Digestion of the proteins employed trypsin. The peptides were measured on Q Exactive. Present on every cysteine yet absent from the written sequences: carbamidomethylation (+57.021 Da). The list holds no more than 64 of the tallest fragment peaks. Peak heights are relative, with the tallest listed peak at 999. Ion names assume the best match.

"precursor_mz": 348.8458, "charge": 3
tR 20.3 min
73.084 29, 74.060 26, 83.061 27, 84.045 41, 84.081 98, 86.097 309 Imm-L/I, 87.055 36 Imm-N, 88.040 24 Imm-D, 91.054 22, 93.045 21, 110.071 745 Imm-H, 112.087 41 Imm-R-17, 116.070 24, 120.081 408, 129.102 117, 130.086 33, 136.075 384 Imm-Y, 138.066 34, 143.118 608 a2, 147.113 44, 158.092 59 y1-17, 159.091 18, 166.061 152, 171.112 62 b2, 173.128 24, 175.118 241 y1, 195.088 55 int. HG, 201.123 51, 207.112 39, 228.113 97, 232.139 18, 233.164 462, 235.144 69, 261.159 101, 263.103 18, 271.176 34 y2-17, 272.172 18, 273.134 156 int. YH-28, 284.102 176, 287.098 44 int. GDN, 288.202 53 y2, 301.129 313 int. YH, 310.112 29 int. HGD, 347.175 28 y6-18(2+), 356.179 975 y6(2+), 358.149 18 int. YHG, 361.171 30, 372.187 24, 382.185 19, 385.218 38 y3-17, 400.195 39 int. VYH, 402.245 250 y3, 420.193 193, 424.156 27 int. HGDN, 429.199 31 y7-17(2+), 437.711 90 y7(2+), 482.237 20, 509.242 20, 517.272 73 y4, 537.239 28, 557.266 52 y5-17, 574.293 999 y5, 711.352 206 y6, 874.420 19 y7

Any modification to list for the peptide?
Negative.

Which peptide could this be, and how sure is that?
1. AVYHGDNLR 99%

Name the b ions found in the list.
b2.